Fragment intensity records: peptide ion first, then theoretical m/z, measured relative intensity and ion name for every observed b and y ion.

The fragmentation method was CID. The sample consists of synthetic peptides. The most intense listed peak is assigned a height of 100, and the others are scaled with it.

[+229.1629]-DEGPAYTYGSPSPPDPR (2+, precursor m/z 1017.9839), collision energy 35
345.20,"3" "b1"
474.24,"3" "b2"
531.26,"1" "b3"
581.30,"2" "y5"
699.35,"2" "b5"
765.39,"3" "y7"
845.89,"2" "y16(2+)"
862.41,"6" "b6"
909.44,"2" "y9"
963.46,"3" "b7"
1072.51,"2" "y10"
1126.53,"4" "b8"
1173.55,"2" "y11"
1183.55,"3" "b9"
1270.58,"10" "b10"
1336.62,"2" "y12"
1454.66,"7" "b12"
1504.71,"2" "y14"
1561.73,"5" "y15"
1690.77,"4" "y16"
1763.80,"100" "b15"

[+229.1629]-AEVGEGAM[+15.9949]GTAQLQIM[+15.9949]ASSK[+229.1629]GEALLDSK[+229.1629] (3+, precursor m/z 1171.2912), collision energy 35
463.31,"62" "y2"
715.38,"25" "b5"
843.44,"12" "b7"
875.54,"25" "y6"
1061.60,"12" "y8"
1261.70,"12" "y20(2+)"
1319.17,"12" "b22(2+)"
1399.25,"25" "y23(2+)"
1460.73,"25" "b13"
1525.28,"100" "b26(2+)"

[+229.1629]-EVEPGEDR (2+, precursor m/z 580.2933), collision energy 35
175.12,"20" "y1"
290.15,"50" "y2"
359.21,"27" "b1"
419.19,"1" "y3"
458.28,"27" "b2"
476.21,"1" "y4"
573.26,"100" "y5"
587.32,"75" "b3"
684.38,"3" "b4"
702.31,"6" "y6"
741.40,"7" "b5"
801.37,"18" "y7"
870.44,"73" "b6"
985.47,"59" "b7"

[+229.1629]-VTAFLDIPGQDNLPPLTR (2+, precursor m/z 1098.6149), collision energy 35
329.24,"3" "b1"
430.29,"5" "b2"
486.30,"2" "y4"
501.32,"10" "b3"
583.36,"15" "y5"
648.39,"15" "b4"
696.44,"3" "y6"
761.48,"10" "b5"
810.48,"29" "y7"
876.50,"100" "b6"
925.51,"3" "y8"
989.59,"45" "b7"
1053.57,"2" "y9"
1110.59,"6" "y10"
1207.64,"77" "y11"
1271.72,"2" "b10"
1320.73,"54" "y12"
1386.75,"10" "b11"
1435.75,"14" "y13"
1500.79,"3" "b12"
1548.84,"8" "y14"
1613.87,"10" "b13"
1695.91,"5" "y15"
1766.94,"2" "y16"
1867.99,"7" "y17"

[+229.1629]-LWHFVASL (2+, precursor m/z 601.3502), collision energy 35
219.13,"3" "y2"
290.17,"2" "y3"
343.25,"1" "b1"
389.24,"2" "y4"
407.23,"67" "b4(2+)"
456.77,"78" "b5(2+)"
492.29,"100" "b6(2+)"
529.33,"4" "b2"
536.31,"50" "y5"
666.39,"22" "b3"
673.37,"2" "y6"
813.46,"13" "b4"
912.53,"9" "b5"
983.57,"2" "b6"

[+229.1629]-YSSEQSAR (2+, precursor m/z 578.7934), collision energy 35
175.12,"15" "y1"
231.13,"2" "y4(2+)"
246.16,"4" "y2"
333.19,"5" "y3"
393.23,"28" "b1"
461.25,"86" "y4"
480.27,"21" "b2"
567.30,"23" "b3"
590.29,"4" "y5"
677.32,"19" "y6"
696.34,"100" "b4"
764.35,"66" "y7"
824.40,"51" "b5"
911.43,"44" "b6"
982.47,"41" "b7"